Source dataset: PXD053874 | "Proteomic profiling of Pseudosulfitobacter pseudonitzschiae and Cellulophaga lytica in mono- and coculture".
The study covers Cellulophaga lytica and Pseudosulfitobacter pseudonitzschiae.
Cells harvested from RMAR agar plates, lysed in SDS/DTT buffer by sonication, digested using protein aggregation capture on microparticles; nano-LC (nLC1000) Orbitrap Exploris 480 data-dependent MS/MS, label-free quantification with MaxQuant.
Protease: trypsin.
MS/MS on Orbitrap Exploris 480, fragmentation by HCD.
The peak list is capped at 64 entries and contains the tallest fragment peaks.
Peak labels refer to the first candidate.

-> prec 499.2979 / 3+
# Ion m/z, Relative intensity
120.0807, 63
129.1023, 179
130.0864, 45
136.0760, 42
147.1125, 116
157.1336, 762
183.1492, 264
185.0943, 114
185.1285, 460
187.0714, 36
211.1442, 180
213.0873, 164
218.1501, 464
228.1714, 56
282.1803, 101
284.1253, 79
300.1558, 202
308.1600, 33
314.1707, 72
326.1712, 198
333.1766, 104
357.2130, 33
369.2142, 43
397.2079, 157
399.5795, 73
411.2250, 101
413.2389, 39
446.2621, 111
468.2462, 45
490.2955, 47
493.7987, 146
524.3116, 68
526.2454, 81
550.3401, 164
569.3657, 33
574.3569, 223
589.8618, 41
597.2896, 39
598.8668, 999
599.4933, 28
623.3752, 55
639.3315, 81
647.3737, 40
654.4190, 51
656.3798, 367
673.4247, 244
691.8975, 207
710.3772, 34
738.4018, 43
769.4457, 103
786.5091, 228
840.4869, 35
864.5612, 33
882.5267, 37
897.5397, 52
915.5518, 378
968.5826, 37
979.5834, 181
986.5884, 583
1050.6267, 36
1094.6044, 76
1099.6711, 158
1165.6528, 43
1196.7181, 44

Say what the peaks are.
y1: 147.11
y2: 218.15
y3: 333.18
y4: 446.26
y5: 574.36
y6: 673.42
y7: 786.51
y8: 915.55
y9: 986.59
y9++: 493.80
y10: 1099.67
y10++: 550.34
y11: 1196.72
y11++: 598.87
y11+++: 399.58
y12++: 656.38
y13++: 691.90
b2: 185.13
b3: 300.16
b4: 397.21
b7: 710.38
b10: 1050.63
y1-H2O: 129.10
y1-NH3: 130.09
y8-H2O: 897.54
y9-H2O: 968.58
y11-H2O++: 589.86
y12-H2O++: 647.37
a2: 157.13
a4: 369.21
int. PL-CO: 183.15
int. AD: 187.07
int. PL: 211.14
int. DP: 213.09
int. VK: 228.17
int. PLA: 282.18
int. ADP: 284.13
int. LAE: 314.17
int. DPL: 326.17
int. KID: 357.21
int. PLAE: 411.23
int. AELV: 413.24
int. PLAEL: 524.31
int. PLAELV: 623.38

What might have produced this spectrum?
LADPLAELVKIDAK [near certain]